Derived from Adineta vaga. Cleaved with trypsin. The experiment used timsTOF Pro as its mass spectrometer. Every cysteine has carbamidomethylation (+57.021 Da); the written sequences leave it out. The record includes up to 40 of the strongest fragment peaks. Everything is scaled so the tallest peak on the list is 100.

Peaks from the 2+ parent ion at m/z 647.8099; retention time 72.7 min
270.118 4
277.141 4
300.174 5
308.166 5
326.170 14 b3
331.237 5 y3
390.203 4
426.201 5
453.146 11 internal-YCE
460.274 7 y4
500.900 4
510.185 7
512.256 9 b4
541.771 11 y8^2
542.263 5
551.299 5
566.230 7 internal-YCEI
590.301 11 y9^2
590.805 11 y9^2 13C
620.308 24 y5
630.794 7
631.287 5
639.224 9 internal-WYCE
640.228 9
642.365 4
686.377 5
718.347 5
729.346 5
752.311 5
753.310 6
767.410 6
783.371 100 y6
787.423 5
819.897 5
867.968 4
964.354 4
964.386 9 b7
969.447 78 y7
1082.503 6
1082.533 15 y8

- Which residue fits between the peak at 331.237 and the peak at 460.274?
  A difference of 129.037 is observed; it matches glutamate (E), residue mass 129.043.

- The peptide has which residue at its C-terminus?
  Lysine, written K.

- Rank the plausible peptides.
  DPIWYCEIAK (prob. 99%)

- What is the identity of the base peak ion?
  m/z 783.371 represents y6, namely the last 6 residues (YCEIAK), charge 1+.

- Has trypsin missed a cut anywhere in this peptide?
  The peptide contains none.